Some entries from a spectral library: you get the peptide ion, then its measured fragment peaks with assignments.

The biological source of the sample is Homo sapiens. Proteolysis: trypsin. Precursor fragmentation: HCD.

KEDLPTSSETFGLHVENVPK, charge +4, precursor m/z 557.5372
102.055 / 269 E immonium,
110.072 / 280 H immonium,
120.081 / 443 F immonium,
127.050 / 335,
129.102 / 658 y1-H2O,
130.050 / 253,
130.086 / 304 y1-NH3,
136.076 / 710,
147.076 / 673,
147.113 / 644 y1,
173.128 / 597,
183.149 / 387,
201.124 / 298,
226.154 / 222 y2-H2O,
244.166 / 1000 y2,
258.145 / 308 b2,
298.139 / 189,
319.679 / 232,
328.158 / 188,
411.727 / 237 y7++,
441.247 / 225,
462.245 / 249,
479.868 / 204,
484.262 / 767,
486.256 / 770 b4,
489.936 / 257,
490.271 / 318,
493.937 / 479,
494.270 / 575,
570.315 / 233 y10++,
587.320 / 195,
620.832 / 581 y11++,
629.331 / 334,
635.333 / 256,
664.312 / 188,
685.381 / 342 y6,
685.870 / 321,
728.873 / 196 y13++,
772.391 / 243 y14++,
822.444 / 231 y7
How sure: 99%